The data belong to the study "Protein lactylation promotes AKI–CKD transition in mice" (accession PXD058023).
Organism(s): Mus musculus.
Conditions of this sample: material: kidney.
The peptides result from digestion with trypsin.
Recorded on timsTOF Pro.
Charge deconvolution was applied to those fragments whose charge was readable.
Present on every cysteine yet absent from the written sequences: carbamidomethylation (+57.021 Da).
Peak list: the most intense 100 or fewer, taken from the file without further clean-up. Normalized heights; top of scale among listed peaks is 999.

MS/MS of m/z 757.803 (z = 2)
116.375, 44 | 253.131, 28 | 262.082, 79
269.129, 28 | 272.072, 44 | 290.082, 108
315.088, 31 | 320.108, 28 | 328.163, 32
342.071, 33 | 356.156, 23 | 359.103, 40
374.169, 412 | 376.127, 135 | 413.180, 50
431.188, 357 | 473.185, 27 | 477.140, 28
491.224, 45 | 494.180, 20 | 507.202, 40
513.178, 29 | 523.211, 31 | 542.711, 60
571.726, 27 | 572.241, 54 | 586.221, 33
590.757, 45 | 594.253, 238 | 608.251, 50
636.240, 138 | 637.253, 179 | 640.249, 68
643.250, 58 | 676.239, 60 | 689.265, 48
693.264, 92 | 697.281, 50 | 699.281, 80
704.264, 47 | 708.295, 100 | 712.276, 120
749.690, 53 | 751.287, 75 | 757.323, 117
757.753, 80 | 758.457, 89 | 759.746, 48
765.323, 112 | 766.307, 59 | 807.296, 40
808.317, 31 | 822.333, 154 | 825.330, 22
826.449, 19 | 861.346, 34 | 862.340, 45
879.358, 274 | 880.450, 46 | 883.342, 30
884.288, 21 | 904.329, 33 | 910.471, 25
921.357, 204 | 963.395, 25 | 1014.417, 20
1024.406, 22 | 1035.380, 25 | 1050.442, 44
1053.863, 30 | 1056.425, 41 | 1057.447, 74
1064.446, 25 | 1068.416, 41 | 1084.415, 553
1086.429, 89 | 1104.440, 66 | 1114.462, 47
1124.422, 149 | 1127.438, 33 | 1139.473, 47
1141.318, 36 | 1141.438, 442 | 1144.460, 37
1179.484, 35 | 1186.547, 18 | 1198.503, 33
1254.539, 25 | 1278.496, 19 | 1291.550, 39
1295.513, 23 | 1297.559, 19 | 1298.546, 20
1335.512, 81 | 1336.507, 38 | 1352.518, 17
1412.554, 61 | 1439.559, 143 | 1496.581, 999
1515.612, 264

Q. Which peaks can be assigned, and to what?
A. 374.169 is y5; 431.188 is y6 +G; 594.253 is y7 +Y; 708.295 is y8 +N; 765.323 is y9 +G; 822.333 is y10 +G; 879.358 is y11 +G; 1139.473 is y13 +PY; 262.082 is b2 +NM(ox); 376.127 is b4 +GG; 473.185 is b5 +P; 636.240 is b6 +Y; 693.264 is b7 +G; 807.296 is b9 +GG; 921.357 is b10 +N; 1084.415 is b11 +Y; 1141.438 is b12 +G; 1295.513 is b14 +PG; 1352.518 is b15 +G; 1439.559 is b16 +S; 356.156 is y5-H2O; 413.180 is y6-H2O; 861.346 is y11-H2O; 862.340 is y11-NH3; 1024.406 is y12-H2O; 1179.484 is y14-NH3; 359.103 is b4-NH3; 572.241 is b6-CH4SO; 676.239 is b7-NH3; 904.329 is b10-NH3; 1124.422 is b12-NH3; 1278.496 is b14-NH3; 1335.512 is b15-NH3; 608.251 is a6; 1056.425 is a11; 1336.507 is b15-NH3 isotope

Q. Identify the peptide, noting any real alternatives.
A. NM(ox)GGPYGGGNYGPGGSG, 0.99

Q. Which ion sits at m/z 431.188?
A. The annotation at m/z 431.188 is y6, which stands for the last 6 residues (GPGGSG), charge 1+.

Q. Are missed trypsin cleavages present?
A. No site was missed.

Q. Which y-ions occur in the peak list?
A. y5, y6, y7, y8, y9, y10, y11 and y13.